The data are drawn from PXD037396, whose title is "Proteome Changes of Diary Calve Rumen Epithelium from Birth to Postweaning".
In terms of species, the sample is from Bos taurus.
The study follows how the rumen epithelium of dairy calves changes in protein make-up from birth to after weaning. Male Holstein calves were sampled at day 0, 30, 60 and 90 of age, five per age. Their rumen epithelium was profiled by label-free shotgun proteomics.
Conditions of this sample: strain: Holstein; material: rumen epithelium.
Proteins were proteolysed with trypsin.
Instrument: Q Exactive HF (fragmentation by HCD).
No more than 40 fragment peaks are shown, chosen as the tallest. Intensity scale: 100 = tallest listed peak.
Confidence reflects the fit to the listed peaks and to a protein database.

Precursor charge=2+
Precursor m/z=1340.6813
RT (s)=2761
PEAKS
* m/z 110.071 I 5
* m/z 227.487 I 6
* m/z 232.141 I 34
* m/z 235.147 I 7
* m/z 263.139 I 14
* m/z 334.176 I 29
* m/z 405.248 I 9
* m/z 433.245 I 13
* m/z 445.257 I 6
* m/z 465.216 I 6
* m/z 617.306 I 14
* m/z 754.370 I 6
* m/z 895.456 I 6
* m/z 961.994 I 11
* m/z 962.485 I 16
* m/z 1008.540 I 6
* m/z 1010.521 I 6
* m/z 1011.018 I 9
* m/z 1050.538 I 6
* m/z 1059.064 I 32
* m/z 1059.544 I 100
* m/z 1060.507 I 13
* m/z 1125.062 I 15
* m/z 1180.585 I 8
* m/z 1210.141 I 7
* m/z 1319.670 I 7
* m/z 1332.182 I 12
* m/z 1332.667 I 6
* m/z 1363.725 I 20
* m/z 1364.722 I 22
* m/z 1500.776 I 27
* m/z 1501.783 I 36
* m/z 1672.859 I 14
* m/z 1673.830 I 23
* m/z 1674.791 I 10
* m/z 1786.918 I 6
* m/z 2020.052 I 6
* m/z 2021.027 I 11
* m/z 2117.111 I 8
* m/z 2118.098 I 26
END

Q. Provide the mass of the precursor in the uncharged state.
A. By the relation M = (m/z − 1.00728) × 2, M is 2679.348 Da.

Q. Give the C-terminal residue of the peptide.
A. Arginine, R.

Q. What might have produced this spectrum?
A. YVAVMPPHIGDHPLTGAYTVTLDGR 99%

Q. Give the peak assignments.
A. {"y14 13C": 1501.783, "y2": 232.141, "b3": 334.176, "y14": 1500.776, "y13 13C": 1364.722, "y13": 1363.725, "y16": 1672.859, "b2": 263.139, "internal PPHIGD": 617.306, "b4": 433.245, "p-17^2": 1332.182, "b19": 2021.027, "y18^2": 961.994, "a4": 405.248, "b19^2": 1011.018, "b11": 1180.585, "y20": 2117.111, "a2": 235.147, "y19^2": 1010.521, "b8": 895.456, "b9": 1008.540, "y20-17^2": 1050.538, "internal PPHI": 445.257, "y19": 2020.052, "immonium H": 110.071}

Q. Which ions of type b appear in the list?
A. b2, b3, b4, b8, b9, b11 and b19.

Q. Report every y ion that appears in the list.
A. y2, y13, y14, y16, y18, y19 and y20.

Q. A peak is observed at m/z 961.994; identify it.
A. Ion y18^2 is the peak at m/z 961.994: the last 18 residues (HIGDHPLTGAYTVTLDGR), charge 2+.

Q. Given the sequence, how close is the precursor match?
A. The calculated value is m/z 1340.6812, and the resulting error is +0.1 ppm.